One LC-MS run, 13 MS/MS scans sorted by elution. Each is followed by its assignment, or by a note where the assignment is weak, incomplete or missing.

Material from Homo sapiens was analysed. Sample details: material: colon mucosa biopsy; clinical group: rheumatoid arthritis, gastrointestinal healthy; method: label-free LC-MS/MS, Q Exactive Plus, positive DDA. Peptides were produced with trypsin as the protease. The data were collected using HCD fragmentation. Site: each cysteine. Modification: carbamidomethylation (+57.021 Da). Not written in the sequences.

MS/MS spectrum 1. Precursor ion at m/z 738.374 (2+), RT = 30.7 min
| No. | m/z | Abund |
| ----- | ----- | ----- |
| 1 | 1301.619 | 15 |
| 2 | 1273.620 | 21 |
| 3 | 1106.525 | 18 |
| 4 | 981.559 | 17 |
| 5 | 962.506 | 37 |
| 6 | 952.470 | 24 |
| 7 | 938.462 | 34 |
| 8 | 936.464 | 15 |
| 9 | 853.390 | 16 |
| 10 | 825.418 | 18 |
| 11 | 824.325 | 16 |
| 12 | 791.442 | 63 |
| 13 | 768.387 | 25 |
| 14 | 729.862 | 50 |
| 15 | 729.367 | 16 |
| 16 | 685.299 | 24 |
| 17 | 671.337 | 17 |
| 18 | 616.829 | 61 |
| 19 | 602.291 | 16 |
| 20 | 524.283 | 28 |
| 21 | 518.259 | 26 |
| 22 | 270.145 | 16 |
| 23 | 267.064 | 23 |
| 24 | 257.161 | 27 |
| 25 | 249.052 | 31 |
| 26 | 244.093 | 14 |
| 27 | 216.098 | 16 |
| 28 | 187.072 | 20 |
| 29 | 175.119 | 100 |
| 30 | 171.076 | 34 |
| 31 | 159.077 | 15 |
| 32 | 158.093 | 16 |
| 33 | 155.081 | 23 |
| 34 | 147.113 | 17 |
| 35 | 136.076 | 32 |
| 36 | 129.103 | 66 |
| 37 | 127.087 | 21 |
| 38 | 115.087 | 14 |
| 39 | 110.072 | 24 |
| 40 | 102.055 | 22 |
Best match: NQ(deam)NRGNPAVSYVR 65%; else N(deam)QNRGNPAVSYVR 35%
Localization is not certain.
Fragment annotation, taking the likeliest candidate:
y(1)	175.119
y(4)	524.283
y(7)	791.442
y(9)	962.506
y(11)++	616.829
b(2)	244.093
b(6)	685.299
b(8)	853.390
b(12)	1301.619
y(1)-NH3	158.093
y(2)-NH3	257.161
a(2)	216.098
p-H2O++	729.367
p-NH3++	729.862
PAVSY internal	518.259
immonium Y	136.076

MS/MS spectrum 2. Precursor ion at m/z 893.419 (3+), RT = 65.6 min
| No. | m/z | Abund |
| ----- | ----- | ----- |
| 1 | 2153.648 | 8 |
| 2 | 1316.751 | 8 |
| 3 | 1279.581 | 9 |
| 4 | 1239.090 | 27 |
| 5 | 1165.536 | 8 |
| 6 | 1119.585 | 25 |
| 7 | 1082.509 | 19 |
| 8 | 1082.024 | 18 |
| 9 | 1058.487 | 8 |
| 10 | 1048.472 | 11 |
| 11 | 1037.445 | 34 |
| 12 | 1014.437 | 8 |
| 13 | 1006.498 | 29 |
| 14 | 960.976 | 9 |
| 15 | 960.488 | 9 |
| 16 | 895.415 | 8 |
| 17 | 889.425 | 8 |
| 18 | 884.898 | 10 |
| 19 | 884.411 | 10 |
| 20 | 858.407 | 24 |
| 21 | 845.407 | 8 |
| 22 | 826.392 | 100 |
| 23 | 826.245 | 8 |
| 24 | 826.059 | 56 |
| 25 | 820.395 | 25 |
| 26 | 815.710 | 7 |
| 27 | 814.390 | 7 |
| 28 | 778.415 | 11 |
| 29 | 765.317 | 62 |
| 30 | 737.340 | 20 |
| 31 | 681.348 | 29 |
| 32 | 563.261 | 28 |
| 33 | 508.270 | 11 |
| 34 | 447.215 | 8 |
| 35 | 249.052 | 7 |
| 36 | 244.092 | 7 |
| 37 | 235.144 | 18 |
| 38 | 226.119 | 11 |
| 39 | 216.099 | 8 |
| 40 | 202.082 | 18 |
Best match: SNPSENEEKEAQ(deam)SQLIKSDEMQR 25%; else SNPSEN(deam)EEKEAQSQLIKSDEMQR 25%; else SNPSENEEKEAQSQ(deam)LIKSDEMQR 20%; else SNPSENEEKEAQSQLIKSDEMQR selected as M+1 15%
Fragment annotation, taking the likeliest candidate:
y(4)	563.261
y(6)	765.317
y(7)++	447.215
y(8)	1006.498
y(9)	1119.585
y(16)++	960.976
y(18)++	1082.509
y(21)++	1239.090
y(21)+++	826.392
b(2)	202.082
b(19)++	1058.487
b(16)-H2O++	884.411
b(16)-NH3++	884.898

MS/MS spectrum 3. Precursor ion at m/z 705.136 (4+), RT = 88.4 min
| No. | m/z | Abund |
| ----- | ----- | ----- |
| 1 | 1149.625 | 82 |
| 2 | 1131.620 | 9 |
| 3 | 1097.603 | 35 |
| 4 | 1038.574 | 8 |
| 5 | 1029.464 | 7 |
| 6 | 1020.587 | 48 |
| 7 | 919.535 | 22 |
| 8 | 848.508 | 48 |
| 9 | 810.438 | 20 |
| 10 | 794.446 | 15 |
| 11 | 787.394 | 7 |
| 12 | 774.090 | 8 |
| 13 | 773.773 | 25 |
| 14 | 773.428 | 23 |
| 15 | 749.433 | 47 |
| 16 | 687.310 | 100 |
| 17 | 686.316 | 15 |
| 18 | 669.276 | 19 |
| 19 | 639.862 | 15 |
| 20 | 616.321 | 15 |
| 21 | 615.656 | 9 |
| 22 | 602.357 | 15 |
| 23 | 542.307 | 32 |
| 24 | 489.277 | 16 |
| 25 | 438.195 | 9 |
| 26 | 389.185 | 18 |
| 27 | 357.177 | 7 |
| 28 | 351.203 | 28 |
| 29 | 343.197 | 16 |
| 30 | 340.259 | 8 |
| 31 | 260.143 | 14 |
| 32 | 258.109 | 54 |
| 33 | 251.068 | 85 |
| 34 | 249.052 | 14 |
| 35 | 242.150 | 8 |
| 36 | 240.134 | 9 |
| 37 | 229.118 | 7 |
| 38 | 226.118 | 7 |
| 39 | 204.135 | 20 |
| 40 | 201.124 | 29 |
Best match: AADLQLEMTQKPHKKPGPGEPLVFGK selected as M+1 90%
PTMs: none; Explained intensity: 19%; Backbone bonds with an ion: 7 of 25
Fragment annotation:
y(2)	204.135
y(3)	351.203
y(11)	1097.603
y(15)++	794.446
y(19)++	1038.574
y(21)+++	773.428
b(3)	258.109

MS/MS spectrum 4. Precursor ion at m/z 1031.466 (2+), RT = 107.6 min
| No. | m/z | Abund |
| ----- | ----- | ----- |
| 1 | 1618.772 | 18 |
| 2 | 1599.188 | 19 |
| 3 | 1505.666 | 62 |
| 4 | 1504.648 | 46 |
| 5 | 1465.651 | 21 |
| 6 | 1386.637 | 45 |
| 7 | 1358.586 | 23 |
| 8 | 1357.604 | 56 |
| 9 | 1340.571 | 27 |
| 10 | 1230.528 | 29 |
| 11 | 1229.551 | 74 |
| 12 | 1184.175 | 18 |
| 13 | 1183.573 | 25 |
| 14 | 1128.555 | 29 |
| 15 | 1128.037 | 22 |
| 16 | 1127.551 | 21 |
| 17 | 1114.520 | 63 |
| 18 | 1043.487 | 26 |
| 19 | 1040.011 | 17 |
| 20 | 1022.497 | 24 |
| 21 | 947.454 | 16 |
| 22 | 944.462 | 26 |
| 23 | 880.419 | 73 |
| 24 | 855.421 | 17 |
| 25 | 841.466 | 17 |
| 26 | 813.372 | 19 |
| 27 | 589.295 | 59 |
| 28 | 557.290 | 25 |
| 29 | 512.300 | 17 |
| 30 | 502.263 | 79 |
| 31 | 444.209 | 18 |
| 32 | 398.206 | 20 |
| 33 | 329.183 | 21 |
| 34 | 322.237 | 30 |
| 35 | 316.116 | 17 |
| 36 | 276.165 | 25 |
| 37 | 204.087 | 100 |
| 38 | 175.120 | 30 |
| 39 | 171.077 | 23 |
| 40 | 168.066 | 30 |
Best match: KAEDLFQDAYYQSPETR selected as M+1 50%; else KAEDLFQ(deam)DAYYQSPETR 40%
Deamidation and a 13C precursor both add about 1 Da.
Fragment annotation, taking the likeliest candidate:
y(1)	175.120
y(2)	276.165
y(4)	502.263
y(5)	589.295
y(7)	880.419
y(8)	1043.487
y(9)	1114.520
y(10)	1229.551
y(11)	1357.604
b(3)	329.183
b(4)	444.209
b(5)	557.290
b(8)	947.454
y(11)-NH3	1340.571
AED internal	316.116

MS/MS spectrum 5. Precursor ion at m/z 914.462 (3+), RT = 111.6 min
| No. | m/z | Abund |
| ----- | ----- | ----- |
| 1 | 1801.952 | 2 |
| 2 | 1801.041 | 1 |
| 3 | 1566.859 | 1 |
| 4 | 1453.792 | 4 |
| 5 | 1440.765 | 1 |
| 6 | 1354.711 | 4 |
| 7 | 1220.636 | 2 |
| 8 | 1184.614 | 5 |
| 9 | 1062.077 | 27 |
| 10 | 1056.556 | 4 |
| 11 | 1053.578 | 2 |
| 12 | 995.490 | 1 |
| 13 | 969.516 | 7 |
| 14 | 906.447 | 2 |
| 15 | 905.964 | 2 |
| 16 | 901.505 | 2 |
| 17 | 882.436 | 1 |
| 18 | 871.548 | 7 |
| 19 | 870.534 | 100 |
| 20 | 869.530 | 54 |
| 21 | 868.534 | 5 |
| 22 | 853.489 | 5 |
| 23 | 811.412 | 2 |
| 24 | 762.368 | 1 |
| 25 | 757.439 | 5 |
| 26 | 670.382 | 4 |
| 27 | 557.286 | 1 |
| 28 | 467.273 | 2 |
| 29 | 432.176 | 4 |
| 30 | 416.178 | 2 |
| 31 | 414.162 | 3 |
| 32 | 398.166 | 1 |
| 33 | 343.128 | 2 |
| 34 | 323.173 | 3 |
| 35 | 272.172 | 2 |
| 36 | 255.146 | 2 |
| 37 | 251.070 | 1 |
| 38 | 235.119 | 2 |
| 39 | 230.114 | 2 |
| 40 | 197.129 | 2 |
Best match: DSTGAADPPQPHIVGIQSPDQQAALAR selected as M+1 90%
PTMs: none; Explained intensity: 27%; Backbone bonds with an ion: 9 of 26
Fragment annotation:
y(7)	757.439
y(9)	969.516
y(10)	1056.556
y(11)	1184.614
y(13)	1354.711
y(14)	1453.792
y(15)	1566.859
y(20)++	1062.077
b(5)	432.176
y(20)-NH3++	1053.578
b(4)-H2O	343.128
b(5)-H2O	414.162
TGA internal	230.114
PPQ internal	323.173
PPQPH internal	557.286

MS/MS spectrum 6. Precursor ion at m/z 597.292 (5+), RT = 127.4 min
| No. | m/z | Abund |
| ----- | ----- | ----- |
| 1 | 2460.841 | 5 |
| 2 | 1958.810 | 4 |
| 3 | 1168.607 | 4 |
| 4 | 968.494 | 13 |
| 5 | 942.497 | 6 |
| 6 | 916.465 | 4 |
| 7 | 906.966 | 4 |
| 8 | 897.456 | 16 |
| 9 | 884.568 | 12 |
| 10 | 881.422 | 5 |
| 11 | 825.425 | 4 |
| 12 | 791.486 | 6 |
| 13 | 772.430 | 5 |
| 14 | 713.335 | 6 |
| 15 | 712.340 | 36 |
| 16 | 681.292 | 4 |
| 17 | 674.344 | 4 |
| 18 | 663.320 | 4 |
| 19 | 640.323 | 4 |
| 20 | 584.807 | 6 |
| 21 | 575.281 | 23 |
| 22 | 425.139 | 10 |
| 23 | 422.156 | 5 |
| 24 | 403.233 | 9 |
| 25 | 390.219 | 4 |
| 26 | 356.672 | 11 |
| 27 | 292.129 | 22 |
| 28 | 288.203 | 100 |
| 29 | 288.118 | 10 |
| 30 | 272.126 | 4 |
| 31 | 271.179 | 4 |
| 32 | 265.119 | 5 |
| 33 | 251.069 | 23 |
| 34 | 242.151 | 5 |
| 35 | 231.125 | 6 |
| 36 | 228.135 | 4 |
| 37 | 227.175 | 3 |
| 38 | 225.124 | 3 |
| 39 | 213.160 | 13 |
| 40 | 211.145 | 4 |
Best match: AEAESMYQIKYEELQSLAGKHGDDLR selected as M+1 80%; else AEAESMYQIKYEELQ(deam)SLAGKHGDDLR 5%; else AEAESMYQ(deam)IKYEELQSLAGKHGDDLR 5%
Fragment annotation, taking the likeliest candidate:
y(2)	288.203
y(3)	403.233
y(5)	575.281
y(6)	712.340
y(6)++	356.672
y(8)	897.456
y(9)	968.494
y(11)	1168.607
y(11)++	584.807
b(3)	272.126
y(2)-NH3	271.179
y(12)-NH3++	640.323
y(15)-H2O++	825.425
QI internal	242.151
AES internal	288.118
YQ internal	292.129
YEE internal	422.156

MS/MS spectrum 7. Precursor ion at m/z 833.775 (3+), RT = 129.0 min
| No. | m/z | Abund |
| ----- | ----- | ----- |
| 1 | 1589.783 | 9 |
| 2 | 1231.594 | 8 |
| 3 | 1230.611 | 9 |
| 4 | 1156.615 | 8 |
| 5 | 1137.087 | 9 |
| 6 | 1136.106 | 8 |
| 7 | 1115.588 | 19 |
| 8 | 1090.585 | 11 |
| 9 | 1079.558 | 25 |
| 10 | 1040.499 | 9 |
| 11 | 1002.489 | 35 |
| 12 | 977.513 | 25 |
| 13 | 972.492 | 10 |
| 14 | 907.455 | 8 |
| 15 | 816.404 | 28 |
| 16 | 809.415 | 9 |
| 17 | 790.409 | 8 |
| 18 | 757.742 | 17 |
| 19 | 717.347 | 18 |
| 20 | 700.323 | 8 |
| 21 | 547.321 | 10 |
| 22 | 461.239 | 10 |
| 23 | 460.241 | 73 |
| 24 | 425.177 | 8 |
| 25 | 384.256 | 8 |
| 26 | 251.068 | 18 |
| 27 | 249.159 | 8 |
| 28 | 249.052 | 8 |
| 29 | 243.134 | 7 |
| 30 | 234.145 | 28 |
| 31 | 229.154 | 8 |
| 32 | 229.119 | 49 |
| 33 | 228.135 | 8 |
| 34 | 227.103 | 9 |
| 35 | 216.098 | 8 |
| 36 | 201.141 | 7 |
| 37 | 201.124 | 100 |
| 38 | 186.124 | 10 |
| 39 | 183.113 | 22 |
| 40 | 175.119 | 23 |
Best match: EVLN(deam)GLGKVTEKDIWVQEPESK 90%
PTMs: deamidation on N4; Explained intensity: 61%; Backbone bonds with an ion: 9 of 21
Fragment annotation:
y(2)	234.145
y(4)	460.241
y(6)	717.347
y(7)	816.404
y(8)	1002.489
y(9)	1115.588
y(10)	1230.611
y(19)++	1079.558
y(20)++	1136.106
b(2)	229.119
y(6)-NH3	700.323
a(2)	201.124
GK internal	186.124
EP internal	227.103
VQ internal	228.135

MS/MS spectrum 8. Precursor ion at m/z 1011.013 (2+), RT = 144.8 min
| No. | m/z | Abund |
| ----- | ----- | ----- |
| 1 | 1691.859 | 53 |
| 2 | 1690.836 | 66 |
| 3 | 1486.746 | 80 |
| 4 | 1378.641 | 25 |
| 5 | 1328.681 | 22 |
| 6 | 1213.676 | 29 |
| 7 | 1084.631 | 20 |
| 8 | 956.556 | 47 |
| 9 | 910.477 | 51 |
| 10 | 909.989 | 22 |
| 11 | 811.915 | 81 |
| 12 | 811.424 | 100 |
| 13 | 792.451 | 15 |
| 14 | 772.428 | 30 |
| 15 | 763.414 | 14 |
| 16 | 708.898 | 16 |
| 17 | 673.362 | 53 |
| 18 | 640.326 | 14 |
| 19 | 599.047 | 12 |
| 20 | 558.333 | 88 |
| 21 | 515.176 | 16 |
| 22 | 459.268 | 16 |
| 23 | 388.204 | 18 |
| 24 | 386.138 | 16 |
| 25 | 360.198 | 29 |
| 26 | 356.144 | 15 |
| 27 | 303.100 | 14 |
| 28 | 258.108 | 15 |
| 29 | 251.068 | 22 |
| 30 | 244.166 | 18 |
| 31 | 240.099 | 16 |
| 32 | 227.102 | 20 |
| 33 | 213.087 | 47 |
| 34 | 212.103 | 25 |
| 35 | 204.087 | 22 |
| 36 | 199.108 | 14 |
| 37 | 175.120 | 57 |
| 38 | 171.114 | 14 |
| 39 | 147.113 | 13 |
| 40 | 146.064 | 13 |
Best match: AMKGFGTDEQAIVDVVANR 99%
PTMs: none; Explained intensity: 48%; Backbone bonds with an ion: 13 of 18
Fragment annotation:
y(1)	175.120
y(3)	360.198
y(4)	459.268
y(5)	558.333
y(6)	673.362
y(7)	772.428
y(9)	956.556
y(10)	1084.631
y(11)	1213.676
y(12)	1328.681
y(14)	1486.746
y(16)	1690.836
b(4)	388.204
VA internal	171.114
EQ-H2O internal	240.099
EQ internal	258.108

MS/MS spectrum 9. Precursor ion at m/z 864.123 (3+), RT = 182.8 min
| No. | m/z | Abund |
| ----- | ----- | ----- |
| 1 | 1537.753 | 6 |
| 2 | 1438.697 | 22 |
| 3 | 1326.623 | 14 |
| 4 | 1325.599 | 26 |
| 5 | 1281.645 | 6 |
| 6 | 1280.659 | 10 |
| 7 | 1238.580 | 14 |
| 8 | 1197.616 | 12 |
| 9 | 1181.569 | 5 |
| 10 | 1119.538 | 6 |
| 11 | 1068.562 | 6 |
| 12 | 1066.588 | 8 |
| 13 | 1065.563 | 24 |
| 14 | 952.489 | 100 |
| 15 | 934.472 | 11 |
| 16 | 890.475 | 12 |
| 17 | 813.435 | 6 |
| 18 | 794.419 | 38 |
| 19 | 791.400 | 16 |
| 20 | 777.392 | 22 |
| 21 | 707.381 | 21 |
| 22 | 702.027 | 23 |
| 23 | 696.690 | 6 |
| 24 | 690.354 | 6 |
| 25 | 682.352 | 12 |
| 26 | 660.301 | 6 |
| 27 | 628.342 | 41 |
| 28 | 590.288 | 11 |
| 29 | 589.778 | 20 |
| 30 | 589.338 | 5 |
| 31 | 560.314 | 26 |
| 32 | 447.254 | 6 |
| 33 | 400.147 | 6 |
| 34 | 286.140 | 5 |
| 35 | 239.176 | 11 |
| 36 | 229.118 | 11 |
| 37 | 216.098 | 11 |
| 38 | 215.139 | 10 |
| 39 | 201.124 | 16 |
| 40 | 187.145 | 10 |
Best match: SADGSPALKQIEINTISASFGGLASR 90%
PTMs: none; Explained intensity: 54%; Backbone bonds with an ion: 8 of 25
Fragment annotation:
y(6)	560.314
y(7)	707.381
y(8)	794.419
y(10)	952.489
y(11)	1065.563
y(13)	1280.659
b(11)	1068.562
b(12)	1197.616
y(7)-NH3	690.354
y(8)-NH3	777.392
y(10)-H2O	934.472
b(5)-H2O	400.147
b(18)-NH3++	890.475
TI-CO internal	187.145
IS internal	201.124
TI internal	215.139
NT internal	216.098

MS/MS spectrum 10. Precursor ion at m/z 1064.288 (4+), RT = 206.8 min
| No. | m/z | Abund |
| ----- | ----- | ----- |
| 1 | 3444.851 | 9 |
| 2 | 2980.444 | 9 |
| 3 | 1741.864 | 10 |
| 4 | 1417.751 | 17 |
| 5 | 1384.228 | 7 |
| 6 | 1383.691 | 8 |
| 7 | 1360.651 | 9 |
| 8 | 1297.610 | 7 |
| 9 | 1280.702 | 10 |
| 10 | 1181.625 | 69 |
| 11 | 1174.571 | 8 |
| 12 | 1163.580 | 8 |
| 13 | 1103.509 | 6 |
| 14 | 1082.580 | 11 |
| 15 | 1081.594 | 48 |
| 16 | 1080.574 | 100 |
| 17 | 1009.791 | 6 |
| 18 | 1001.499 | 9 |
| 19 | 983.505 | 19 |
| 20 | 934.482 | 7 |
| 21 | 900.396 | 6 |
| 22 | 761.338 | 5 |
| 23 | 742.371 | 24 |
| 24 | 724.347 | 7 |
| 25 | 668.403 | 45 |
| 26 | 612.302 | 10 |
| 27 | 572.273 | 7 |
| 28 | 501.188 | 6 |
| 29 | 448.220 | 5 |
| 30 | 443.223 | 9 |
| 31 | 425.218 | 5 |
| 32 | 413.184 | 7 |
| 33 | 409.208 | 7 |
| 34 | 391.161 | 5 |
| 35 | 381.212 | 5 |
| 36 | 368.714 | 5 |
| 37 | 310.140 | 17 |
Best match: ADKQEAVFENLDKPGETQVISYEMLHVTPPMSPPDVLK selected as M+1 85%
PTMs: none; Explained intensity: 65%; Backbone bonds with an ion: 10 of 37
Fragment annotation:
y(6)	668.403
y(9)	983.505
y(10)	1080.574
y(11)	1181.625
y(12)	1280.702
y(13)	1417.751
b(4)	443.223
b(5)	572.273
b(7)	742.371
b(12)	1360.651
b(4)-H2O	425.218
PPD internal	310.140
FEN internal	391.161
PPDV internal	409.208
PPMS internal	413.184
PGETQV internal	612.302

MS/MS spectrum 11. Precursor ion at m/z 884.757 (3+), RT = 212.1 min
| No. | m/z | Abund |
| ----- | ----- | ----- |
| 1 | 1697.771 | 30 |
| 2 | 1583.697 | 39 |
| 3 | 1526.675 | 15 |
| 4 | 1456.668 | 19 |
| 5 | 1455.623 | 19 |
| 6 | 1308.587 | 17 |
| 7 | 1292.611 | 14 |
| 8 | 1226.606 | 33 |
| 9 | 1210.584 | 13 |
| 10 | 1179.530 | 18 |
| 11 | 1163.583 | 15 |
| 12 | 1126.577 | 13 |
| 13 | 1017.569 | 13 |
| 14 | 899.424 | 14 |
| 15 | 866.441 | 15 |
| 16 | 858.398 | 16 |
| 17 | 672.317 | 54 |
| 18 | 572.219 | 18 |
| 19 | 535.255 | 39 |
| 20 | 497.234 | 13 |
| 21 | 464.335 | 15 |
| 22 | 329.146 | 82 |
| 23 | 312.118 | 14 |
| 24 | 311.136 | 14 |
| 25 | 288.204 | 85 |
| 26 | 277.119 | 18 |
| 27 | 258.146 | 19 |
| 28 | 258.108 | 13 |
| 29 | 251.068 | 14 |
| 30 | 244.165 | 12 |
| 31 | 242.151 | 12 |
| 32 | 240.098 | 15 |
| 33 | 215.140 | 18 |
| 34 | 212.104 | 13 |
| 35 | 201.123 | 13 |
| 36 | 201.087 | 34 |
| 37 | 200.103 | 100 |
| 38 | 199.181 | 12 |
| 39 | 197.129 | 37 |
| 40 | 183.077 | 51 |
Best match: AQELQQTGVLGAFESSFWHMQEK selected as M+1 70%; else AQELQQ(deam)TGVLGAFESSFWHMQEK 10%; else AQELQ(deam)QTGVLGAFESSFWHMQEK 10%
Fragment annotation, taking the likeliest candidate:
y(4)	535.255
y(5)	672.317
y(6)	858.398
y(9)	1179.530
y(11)	1455.623
y(12)	1526.675
y(13)	1583.697
b(2)	200.103
b(3)	329.146
y(2)-H2O	258.146
b(2)-NH3	183.077
b(3)-H2O	311.136
b(3)-NH3	312.118
QE-H2O internal	240.098
LQ internal	242.151
QE internal	258.108
FE internal	277.119

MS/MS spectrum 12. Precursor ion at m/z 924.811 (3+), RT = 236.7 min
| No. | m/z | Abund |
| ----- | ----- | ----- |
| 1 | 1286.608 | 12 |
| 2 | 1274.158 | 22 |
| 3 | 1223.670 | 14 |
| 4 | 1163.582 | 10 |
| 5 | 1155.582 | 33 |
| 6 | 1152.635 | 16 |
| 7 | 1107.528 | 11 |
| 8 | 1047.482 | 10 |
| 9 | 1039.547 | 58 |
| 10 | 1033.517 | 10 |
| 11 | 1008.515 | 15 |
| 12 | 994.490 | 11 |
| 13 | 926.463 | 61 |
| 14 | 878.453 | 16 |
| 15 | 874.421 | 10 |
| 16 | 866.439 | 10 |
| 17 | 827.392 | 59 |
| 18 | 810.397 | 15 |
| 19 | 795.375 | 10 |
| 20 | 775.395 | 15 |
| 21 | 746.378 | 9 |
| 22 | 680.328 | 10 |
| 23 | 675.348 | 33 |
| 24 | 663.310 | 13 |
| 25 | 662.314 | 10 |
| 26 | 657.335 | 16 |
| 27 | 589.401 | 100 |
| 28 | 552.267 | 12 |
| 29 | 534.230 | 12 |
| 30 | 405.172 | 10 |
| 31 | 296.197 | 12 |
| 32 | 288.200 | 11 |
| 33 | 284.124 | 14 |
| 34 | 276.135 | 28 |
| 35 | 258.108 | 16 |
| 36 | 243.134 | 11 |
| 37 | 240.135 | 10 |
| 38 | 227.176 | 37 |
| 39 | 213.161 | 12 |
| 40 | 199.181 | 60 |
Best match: LLSATGESEKQFQEAIIVFQEEFK selected as M+1 90%
PTMs: none; Explained intensity: 51%; Backbone bonds with an ion: 9 of 23
Fragment annotation:
y(4)	552.267
y(5)	680.328
y(6)	827.392
y(7)	926.463
y(8)	1039.547
y(9)	1152.635
y(10)	1223.670
y(14)++	878.453
b(2)	227.176
b(15)++	810.397
y(5)-H2O	662.314
b(3)-H2O	296.197
a(2)	199.181
IV internal	213.161
QE internal	258.108
QF internal	276.135

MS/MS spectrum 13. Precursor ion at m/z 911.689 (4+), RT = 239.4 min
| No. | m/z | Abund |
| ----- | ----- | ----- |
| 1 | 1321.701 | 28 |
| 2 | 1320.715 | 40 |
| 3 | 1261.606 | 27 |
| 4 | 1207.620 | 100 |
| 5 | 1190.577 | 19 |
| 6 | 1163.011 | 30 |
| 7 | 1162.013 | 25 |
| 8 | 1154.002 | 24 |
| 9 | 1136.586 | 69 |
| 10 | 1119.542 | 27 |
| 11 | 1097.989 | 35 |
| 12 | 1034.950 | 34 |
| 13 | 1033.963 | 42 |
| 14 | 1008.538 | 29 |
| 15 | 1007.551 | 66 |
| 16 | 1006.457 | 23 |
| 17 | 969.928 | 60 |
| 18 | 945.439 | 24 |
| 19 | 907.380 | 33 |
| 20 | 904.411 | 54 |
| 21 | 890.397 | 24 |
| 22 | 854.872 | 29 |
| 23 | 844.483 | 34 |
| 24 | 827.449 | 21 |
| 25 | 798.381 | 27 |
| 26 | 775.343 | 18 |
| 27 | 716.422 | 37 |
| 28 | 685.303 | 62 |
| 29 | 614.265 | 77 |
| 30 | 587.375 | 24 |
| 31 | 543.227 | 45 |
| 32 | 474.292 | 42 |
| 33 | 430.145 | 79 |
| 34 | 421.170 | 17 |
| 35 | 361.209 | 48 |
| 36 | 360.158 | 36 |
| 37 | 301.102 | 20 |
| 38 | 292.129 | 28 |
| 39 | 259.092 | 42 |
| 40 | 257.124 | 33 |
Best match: MLDAKEQEMTEMRDVMQQQLAEYQELLDVK selected as M+1 90%
PTMs: none; Explained intensity: 61%; Backbone bonds with an ion: 16 of 29
Fragment annotation:
y(3)	361.209
y(4)	474.292
y(5)	587.375
y(6)	716.422
y(7)	844.483
y(8)	1007.551
y(9)	1136.586
y(10)	1207.620
y(11)	1320.715
b(3)	360.158
b(8)	945.439
b(14)++	854.872
b(15)++	904.411
b(16)++	969.928
b(17)++	1033.963
b(18)++	1097.989
b(19)++	1162.013
y(7)-NH3	827.449
y(9)-NH3	1119.542
y(10)-NH3	1190.577
b(7)-H2O	798.381
QQ internal	257.124
YQ internal	292.129
EYQ internal	421.170